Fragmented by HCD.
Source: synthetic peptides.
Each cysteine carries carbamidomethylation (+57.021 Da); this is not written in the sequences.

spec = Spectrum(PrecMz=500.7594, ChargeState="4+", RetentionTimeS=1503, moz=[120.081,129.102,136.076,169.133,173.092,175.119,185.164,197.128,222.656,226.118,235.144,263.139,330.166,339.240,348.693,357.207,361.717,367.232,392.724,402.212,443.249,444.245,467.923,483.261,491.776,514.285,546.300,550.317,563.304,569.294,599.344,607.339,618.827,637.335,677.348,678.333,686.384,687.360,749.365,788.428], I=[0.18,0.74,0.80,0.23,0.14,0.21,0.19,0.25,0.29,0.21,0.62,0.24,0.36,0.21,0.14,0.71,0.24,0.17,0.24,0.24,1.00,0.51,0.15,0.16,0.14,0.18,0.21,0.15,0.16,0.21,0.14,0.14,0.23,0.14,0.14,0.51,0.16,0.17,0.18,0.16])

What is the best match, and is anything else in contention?
KLCPQCNTITAPGDLRR
Assignment confidence: 99%

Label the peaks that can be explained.
y1 = 175.119, y3++ = 222.656, internal APG = 226.118, y6-NH3++ = 348.693, y6++ = 357.207, y7++ = 392.724, b3 = 402.212, y8++ = 443.249, y10++ = 550.317, y11++ = 607.339, y12++ = 687.360